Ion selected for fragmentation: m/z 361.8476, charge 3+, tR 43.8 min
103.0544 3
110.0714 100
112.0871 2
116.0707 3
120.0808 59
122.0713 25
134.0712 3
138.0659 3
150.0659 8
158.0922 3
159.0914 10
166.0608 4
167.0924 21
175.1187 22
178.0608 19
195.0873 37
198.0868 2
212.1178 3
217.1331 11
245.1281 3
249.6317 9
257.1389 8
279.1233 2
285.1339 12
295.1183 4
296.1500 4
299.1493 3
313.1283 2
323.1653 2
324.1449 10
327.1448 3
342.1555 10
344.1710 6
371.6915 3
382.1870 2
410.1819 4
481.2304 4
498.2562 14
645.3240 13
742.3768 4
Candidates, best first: {"GHFPFHWR": 0.98}
Theoretical neutral mass: 1082.5199 Da | Explained intensity: 79% | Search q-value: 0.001 | Stretches of unproven order: G1-H2, H6-W7
Ions assigned:
103.0544 3 ?
110.0714 100 immonium H
112.0871 2 immonium R-NH3
116.0707 3 ?
120.0808 59 immonium F
122.0713 25 ?
134.0712 3 ?
138.0659 3 ?
150.0659 8 ?
158.0922 3 y1-NH3
159.0914 10 immonium W
166.0608 4 ?
167.0924 21 a2
175.1187 22 y1
178.0608 19 ?
195.0873 37 b2
198.0868 2 ?
212.1178 3 ?
217.1331 11 internal FP-CO
245.1281 3 internal FP
249.6317 9 y3++
257.1389 8 internal HF-CO
279.1233 2 ?
285.1339 12 internal HF
295.1183 4 ?
296.1500 4 ?
299.1493 3 ?
313.1283 2 ?
323.1653 2 y4++
324.1449 10 b3-H2O
327.1448 3 ?
342.1555 10 b3
344.1710 6 y2-NH3
371.6915 3 y5++
382.1870 2 internal HFP
410.1819 4 ?
481.2304 4 y3-NH3
498.2562 14 y3
645.3240 13 y4
742.3768 4 y5

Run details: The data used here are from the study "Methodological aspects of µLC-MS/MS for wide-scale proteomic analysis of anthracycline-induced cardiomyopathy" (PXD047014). The sample derives from Oryctolagus cuniculus. LV myocardium lysed in SDC/urea, TCEP/MMTS, acetone precipitation, Lys-C/trypsin digestion, TMT 10-plex labelling and pooling, high-pH reversed-phase fractionation, microflow (HALO C18, 1 mm) or nanoflow LC on Q Exactive Plus, positive mode MS2. Conditions of this sample: strain: New Zealand White; material: left ventricular myocardium; tmt channels: daunorubicin-treated and saline control, 3 animals each. The proteins underwent trypsin digestion. Precursors were fragmented using HCD.